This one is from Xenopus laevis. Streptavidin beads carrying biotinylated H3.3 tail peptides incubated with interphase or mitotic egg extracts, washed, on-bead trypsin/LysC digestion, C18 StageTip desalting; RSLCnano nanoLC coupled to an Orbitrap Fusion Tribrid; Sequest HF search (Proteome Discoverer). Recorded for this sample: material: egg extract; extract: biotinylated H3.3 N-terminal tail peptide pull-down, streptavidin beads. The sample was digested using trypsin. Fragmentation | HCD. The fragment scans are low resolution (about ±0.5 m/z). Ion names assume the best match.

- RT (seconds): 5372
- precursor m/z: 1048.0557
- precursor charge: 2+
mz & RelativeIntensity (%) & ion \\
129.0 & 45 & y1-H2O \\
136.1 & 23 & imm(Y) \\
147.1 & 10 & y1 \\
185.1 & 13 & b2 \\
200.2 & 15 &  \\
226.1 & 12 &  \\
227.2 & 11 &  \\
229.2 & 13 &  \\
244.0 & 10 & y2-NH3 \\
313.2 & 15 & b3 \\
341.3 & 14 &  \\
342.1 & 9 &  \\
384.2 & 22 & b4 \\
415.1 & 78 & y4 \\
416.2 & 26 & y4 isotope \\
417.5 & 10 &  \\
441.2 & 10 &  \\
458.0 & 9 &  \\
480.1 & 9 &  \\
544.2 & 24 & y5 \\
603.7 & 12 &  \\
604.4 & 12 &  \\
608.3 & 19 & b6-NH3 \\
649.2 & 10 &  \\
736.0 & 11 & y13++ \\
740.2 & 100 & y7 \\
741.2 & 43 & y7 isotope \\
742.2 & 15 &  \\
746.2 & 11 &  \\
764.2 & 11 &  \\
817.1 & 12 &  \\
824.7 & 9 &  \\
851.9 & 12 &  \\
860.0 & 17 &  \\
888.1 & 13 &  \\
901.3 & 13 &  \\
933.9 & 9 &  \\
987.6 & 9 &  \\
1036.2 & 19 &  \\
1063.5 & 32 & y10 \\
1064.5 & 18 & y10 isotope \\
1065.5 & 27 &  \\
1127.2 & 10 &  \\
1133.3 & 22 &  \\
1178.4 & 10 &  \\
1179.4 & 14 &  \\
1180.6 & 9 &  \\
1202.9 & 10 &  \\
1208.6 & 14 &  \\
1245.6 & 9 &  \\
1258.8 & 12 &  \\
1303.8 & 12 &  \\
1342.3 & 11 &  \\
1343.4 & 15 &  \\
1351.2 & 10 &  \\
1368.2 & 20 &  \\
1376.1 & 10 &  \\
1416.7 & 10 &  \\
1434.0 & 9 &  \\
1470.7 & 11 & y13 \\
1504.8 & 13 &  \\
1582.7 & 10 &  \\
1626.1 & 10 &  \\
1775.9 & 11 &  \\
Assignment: IAQALQEYDPLLPVEPGNK
Certainty: 99%
Not ruled out: nothing close
Theoretical neutral mass: 2094.0997 Da | Share of listed intensity explained: 46% | Bonds covered: 9 of 18 | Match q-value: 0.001 | Precursor neutral mass: 2094.097 Da | Order not fixed by the main ion series: I1-A2, L5-Q6, E7-D9, P10-L12, P13-V14, P16-N18